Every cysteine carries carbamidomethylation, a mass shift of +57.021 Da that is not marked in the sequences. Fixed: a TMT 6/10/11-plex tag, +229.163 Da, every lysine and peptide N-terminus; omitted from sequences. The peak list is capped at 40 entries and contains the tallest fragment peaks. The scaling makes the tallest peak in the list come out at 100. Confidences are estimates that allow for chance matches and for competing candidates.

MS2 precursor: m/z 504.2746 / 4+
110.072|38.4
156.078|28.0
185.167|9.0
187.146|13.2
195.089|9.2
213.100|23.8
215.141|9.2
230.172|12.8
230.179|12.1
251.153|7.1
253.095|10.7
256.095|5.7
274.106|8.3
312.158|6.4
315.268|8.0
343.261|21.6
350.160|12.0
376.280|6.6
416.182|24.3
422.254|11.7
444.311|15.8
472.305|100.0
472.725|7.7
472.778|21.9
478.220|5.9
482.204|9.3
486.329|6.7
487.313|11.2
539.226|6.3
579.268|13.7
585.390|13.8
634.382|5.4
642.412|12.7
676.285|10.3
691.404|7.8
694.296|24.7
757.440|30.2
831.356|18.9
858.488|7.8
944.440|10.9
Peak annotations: y1 +H = 156.078 | y2 +G = 213.100 | y3 +H = 350.160 | y5 +GA = 478.220 | y6 +T = 579.268 | y7 +D = 694.296 | y8 +H = 831.356 | y8++ = 416.182 | y9 +I = 944.440 | y9++ = 472.725 | b1 +I = 343.261 | b2 +E = 472.305 | b3 +I = 585.390 | b4 +G = 642.412 | b5 +D = 757.440 | b6 +T = 858.488 | y2-H2O = 195.089 | y7-H2O = 676.285 | a2 = 444.311 | internal TL-CO = 187.146 | internal TL = 215.141 | internal IH = 251.153 | internal HD = 253.095 | internal GDT-H2O = 256.095 | internal GDT = 274.106 | immonium H = 110.072 | intact tag = 230.172
Peptide matches:
  IEIGDTLVIHDTGAHGH - very strong, 99%
Mods: only the fixed ones
Molecular formula: C85[13C]4H141N24[15N]O28
Theoretical neutral mass: 2013.0482 Da
Intensity explained: 80%
From protein: Diaminopimelate decarboxylase (lysA, B8G0D4)
Protein positions: 356-372
Taxon: Desulfitobacterium hafniense
Observed mass: 2013.069 Da
Specificity: one end was not made by the enzyme

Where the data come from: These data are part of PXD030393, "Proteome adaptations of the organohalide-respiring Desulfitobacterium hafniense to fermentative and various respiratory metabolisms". The sample was prepared from Desulfitobacterium hafniense DCB-2. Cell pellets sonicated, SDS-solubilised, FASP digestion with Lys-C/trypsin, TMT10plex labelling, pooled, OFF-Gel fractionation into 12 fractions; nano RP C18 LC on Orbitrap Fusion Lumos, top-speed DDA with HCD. Peptides were produced with trypsin as the protease. Fragmentation was carried out by HCD, with Orbitrap Fusion Lumos as the instrument.